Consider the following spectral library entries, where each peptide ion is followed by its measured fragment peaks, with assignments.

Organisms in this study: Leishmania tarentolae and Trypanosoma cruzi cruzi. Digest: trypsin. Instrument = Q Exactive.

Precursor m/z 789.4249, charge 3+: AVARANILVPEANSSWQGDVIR
```text
175.119 [10] "y1";
195.088 [9];
199.108 [13] "int. PE-CO";
210.026 [14];
227.103 [25] "int. PE";
252.093 [4];
284.708 [4];
288.204 [6] "y2";
298.140 [14] "int. PEA";
302.192 [4];
358.152 [6];
387.272 [9] "y3";
391.254 [7];
405.257 [6] "b8 2+";
412.184 [14] "int. PEAN";
481.809 [4];
499.214 [6] "int. PEANS";
507.871 [5];
559.322 [18] "y5";
583.331 [8] "b6";
620.283 [7];
668.426 [6] "a7";
687.379 [19] "y6";
696.416 [41] "b7";
707.294 [6];
721.345 [8] "y13-NH3 2+";
729.849 [21] "y13 2+";
777.390 [4];
781.509 [9] "a8";
799.025 [5];
809.495 [55] "b8";
835.314 [5];
873.459 [18] "y7";
880.572 [36] "a9";
908.569 [100] "b9";
960.494 [19] "y8";
1047.528 [18] "y9";
1048.516 [6];
1134.652 [5] "b11";
1161.561 [26] "y10";
1232.593 [17] "y11";
1233.612 [9];
1441.689 [9] "y13-NH3";
1458.700 [56] "y13"
```
Match confidence: high, 99%

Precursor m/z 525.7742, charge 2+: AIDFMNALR
```text
86.097 [52] "L/I immonium";
86.102 [3];
120.081 [5] "F immonium";
133.622 [2];
157.133 [100] "a2";
158.092 [4] "y1-NH3";
175.118 [13] "y1";
185.128 [22] "b2";
197.058 [2];
220.630 [2];
229.118 [6] "int. ID";
235.107 [6] "int. DF-CO";
263.101 [5] "int. DF";
288.202 [3] "y2";
300.155 [15] "b3";
357.103 [2];
359.240 [3] "y3";
456.253 [3] "y4-NH3";
473.282 [12] "y4";
604.320 [26] "y5";
751.392 [27] "y6";
848.397 [3];
866.417 [79] "y7";
942.994 [2];
1035.161 [2]
```
Match confidence: high, 99%

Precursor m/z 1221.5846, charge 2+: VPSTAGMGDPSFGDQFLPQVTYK
```text
169.134 [7] "a2";
185.092 [4] "int. PS";
197.129 [6] "b2";
226.119 [13] "int. PQ";
268.129 [9] "int. PST-H2O";
284.161 [4] "b3";
286.140 [5] "int. PST";
310.178 [8] "y2";
325.188 [12] "int. PQV";
339.166 [6];
357.177 [10] "int. PSTA";
367.199 [5] "b4-H2O";
385.209 [5] "b4";
408.225 [7];
411.224 [22] "y3";
414.198 [4] "int. PSTAG";
414.273 [5];
426.234 [8] "int. PQVT";
428.252 [5] "a5";
438.234 [4] "b5-H2O";
456.246 [9] "b5";
504.207 [5] "int. PSFGD";
510.293 [10] "y4";
513.269 [6] "b6";
545.242 [6] "int. PSTAGM";
568.311 [9];
644.309 [7] "b7";
717.288 [16];
717.397 [4] "y6-H2O";
718.281 [7];
735.405 [100] "y6";
779.334 [5];
798.344 [7] "b9-H2O";
814.418 [5];
816.358 [34] "b9";
848.491 [13] "y7";
892.423 [10];
995.553 [5] "y8";
1123.622 [6] "y9";
1172.558 [7];
1201.597 [4];
1217.618 [4];
1295.671 [9] "y11";
1296.672 [12] "y11 13C";
1411.737 [4];
1442.730 [4] "y12";
1443.723 [5] "y12 13C";
1530.763 [4];
1595.690 [4];
1609.756 [7];
1626.830 [27] "y14";
1627.823 [67];
1628.806 [15];
1707.789 [6] "b17";
1708.782 [14];
1742.856 [6];
1798.880 [5] "y16";
1799.873 [19];
1800.852 [5];
1930.916 [5];
1987.937 [16];
1988.885 [5];
2058.954 [5];
2247.060 [5]
```
Match confidence: high, 99%

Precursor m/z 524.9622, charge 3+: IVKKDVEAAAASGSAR
```text
115.086 [18] "int. AA-CO";
117.313 [5];
117.657 [6];
120.970 [6];
129.102 [26];
136.301 [6];
143.081 [13] "int. AA";
175.118 [11] "y1";
185.165 [54] "a2";
213.159 [24] "b2";
229.130 [6] "y2-NH3";
314.124 [6];
390.208 [29] "y4";
473.238 [7];
477.242 [100] "y5";
548.277 [79] "y6";
600.344 [7];
619.318 [82] "y7";
671.372 [21];
690.356 [31] "y8";
742.411 [23];
761.388 [9] "y9";
770.442 [9];
813.450 [14];
883.527 [8] "b8";
954.577 [8] "b9"
```
Match confidence: high, 99%

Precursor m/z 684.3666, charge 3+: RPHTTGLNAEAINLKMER
```text
147.113 [6];
149.045 [6];
157.134 [4];
159.092 [7];
160.043 [11];
167.055 [9];
173.129 [30];
175.119 [19] "y1";
176.020 [12];
178.053 [100];
186.087 [6];
201.087 [5];
201.124 [6];
203.085 [4];
210.026 [23];
212.040 [6];
221.084 [8];
225.044 [16];
228.134 [5];
239.095 [28];
254.161 [23] "b2";
260.040 [8];
262.057 [8];
278.053 [6];
285.010 [9];
295.104 [5];
299.061 [18];
310.179 [5];
325.670 [4] "b6 2+";
341.018 [7];
355.069 [54];
359.028 [94];
391.220 [5] "b3";
418.996 [6];
429.089 [74];
435.203 [15] "y3";
439.236 [17] "b8 2+";
452.254 [5] "y7 2+";
473.074 [10];
474.755 [18] "b9 2+";
487.776 [5] "y8 2+";
488.275 [5] "y8 2+ 13C";
525.275 [5];
539.276 [9] "b10 2+";
563.297 [22] "y4";
574.796 [11] "b11 2+";
650.337 [8] "b6";
664.315 [4];
676.382 [14] "y5";
735.427 [5] "a7";
763.421 [13] "b7";
773.401 [10] "y6-NH3";
790.424 [41] "y6";
877.461 [11] "b8";
886.477 [6] "y7-NH3";
903.513 [24] "y7";
948.494 [5] "b9";
974.552 [23] "y8";
975.544 [10];
1077.553 [9] "b10";
1103.590 [12] "y9";
1148.578 [11] "b11";
1149.596 [6];
1174.626 [8] "y10"
```
Match confidence: high, 99%